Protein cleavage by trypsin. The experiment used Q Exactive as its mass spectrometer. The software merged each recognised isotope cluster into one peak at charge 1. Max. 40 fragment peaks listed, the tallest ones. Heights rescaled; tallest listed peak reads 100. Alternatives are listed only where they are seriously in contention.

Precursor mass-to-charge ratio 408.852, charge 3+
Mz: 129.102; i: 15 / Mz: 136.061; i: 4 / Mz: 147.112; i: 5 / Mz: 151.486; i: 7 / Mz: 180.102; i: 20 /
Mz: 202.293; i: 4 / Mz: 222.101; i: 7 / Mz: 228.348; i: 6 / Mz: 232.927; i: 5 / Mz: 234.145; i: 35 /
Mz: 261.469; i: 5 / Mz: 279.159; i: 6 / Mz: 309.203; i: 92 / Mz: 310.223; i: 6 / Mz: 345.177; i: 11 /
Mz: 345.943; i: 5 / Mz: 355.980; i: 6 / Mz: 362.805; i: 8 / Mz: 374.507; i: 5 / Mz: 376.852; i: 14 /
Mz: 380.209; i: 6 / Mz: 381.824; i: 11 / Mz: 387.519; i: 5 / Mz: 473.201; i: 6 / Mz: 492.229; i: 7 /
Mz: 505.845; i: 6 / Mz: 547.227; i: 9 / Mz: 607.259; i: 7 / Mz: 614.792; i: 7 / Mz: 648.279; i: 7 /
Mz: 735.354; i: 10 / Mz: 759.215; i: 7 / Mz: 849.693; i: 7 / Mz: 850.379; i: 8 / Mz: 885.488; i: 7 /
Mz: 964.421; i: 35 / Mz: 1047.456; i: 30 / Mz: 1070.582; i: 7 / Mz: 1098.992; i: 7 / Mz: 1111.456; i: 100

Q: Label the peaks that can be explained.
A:
147.11 y1 +K
234.15 y2 +S
492.23 y4 +EE
607.26 y5 +D
735.35 y6 +K
850.38 y7 +D
964.42 y8 +N
1111.46 y9 +M(ox)
129.10 y1-H2O
345.18 y3-H2O
1047.46 y9-CH4SO
547.23 y9-H2O^2
387.52 precursor-CH4SO^3
473.20 internal-NDKD

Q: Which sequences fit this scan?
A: {"IM(ox)NDKDEESK": "99%"}

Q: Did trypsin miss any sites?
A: No cut occurred after K5, so the count is 1.

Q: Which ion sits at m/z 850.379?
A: The peak at m/z 850.379 is assigned to y7, which represents the last 7 residues (DKDEESK), charge 1+.